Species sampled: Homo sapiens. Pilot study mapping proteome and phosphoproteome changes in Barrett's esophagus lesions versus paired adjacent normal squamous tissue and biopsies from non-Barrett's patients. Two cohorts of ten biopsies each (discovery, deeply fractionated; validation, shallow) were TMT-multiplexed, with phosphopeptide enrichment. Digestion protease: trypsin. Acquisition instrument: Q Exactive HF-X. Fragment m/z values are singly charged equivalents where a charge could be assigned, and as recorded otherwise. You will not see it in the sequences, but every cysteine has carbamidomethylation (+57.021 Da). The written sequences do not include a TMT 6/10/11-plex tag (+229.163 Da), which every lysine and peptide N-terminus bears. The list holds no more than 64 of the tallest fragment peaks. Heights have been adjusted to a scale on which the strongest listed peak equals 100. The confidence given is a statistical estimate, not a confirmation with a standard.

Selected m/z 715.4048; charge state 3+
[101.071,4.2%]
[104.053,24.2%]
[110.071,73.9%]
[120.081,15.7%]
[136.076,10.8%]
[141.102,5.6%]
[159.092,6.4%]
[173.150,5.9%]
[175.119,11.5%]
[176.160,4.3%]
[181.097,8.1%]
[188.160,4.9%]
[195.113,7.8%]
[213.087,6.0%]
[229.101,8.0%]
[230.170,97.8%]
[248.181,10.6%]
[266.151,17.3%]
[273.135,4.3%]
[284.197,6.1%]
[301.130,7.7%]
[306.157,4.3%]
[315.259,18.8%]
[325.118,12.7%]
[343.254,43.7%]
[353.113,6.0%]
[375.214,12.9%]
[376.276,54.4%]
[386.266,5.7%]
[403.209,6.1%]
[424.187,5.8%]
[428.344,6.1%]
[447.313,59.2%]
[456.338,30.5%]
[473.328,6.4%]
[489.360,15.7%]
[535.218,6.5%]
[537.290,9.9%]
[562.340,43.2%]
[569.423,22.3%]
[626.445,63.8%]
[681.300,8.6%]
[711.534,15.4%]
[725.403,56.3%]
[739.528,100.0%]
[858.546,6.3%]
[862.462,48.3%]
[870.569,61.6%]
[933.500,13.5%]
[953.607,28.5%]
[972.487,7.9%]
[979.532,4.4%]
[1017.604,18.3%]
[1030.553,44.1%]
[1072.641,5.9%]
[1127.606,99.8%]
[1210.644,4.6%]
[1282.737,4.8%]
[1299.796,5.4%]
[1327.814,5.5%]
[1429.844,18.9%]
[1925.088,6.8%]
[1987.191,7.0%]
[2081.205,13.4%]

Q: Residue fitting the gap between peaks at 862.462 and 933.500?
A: gap=71.038; residue=alanine (A); residue mass=71.037

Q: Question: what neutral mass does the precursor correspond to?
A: It is 2143.193 Da, since (m/z − 1.00728) × 3 gives that value.

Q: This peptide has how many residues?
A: It has 15 residues.

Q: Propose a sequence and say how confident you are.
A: LILGLMM[Oxidation]PPAHYDAK
Confidence: 98%

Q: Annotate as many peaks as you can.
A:
376.28  y1 +K
447.31  y2 +A
562.34  y3 +D
725.40  y4 +Y
862.46  y5 +H
933.50  y6 +A
1030.55  y7 +P
1127.61  y8 +P
343.25  b1 +L
456.34  b2 +I
569.42  b3 +L
626.45  b4 +G
739.53  b5 +L
870.57  b6 +M
1017.60  b7 +M[Oxidation]
1282.74  b10 +PPA
1210.64  y9-CH4SO
953.61  b7-CH4SO
315.26  a1
428.34  a2
711.53  a5
195.11  internal-PP
266.15  internal-PPA
273.14  internal-HY-CO
284.20  internal-ILG
301.13  internal-HY
306.16  internal-PAH
403.21  internal-PPAH
681.30  internal-PPAHYD
104.05  immonium M
110.07  immonium H
136.08  immonium Y
230.17  tag ion